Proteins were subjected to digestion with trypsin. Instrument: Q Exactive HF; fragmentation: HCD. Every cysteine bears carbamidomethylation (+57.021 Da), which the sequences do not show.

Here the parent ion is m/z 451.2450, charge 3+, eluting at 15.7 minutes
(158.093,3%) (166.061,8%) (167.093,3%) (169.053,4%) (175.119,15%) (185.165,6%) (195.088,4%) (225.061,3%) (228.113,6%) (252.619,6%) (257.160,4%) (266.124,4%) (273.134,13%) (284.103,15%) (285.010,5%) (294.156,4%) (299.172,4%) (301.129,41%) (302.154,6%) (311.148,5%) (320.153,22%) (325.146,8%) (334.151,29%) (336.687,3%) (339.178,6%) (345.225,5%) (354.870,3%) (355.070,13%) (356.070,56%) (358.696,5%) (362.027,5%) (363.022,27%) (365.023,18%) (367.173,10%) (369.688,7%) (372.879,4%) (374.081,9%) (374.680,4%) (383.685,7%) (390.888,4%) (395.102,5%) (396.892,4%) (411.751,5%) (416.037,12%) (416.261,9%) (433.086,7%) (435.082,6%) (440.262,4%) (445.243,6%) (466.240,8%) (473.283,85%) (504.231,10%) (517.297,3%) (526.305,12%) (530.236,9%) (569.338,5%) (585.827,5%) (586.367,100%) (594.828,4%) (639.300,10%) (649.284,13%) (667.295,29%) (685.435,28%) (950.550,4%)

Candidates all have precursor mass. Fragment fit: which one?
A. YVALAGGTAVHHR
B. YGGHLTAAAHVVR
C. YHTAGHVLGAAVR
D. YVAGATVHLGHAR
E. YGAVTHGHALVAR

Candidate C: YHTAGHVLGAAVR.

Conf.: very strong
Fragment ions:
- y1-NH3, 158.09
- int. GH-CO, 167.09
- y1, 175.12
- int. GH, 195.09
- y2-NH3, 257.16
- int. AGH, 266.12
- a2, 273.13
- int. GHV, 294.16
- int. GAAV, 299.17
- b2, 301.13
- b6-H2O(2+), 325.15
- b6(2+), 334.15
- y3, 345.23
- int. HTAG, 367.17
- b7-H2O(2+), 374.68
- b7(2+), 383.69
- y12(3+), 396.89
- y8(2+), 411.75
- y4, 416.26
- y9(2+), 440.26
- p-H2O(3+), 445.24
- y5, 473.28
- y11-H2O(2+), 517.30
- y11(2+), 526.31
- b5, 530.24
- y6-NH3, 569.34
- y12-H2O(2+), 585.83
- y6, 586.37
- y12(2+), 594.83
- a6, 639.30
- b6-H2O, 649.28
- b6, 667.30
- y7, 685.44
- y10, 950.55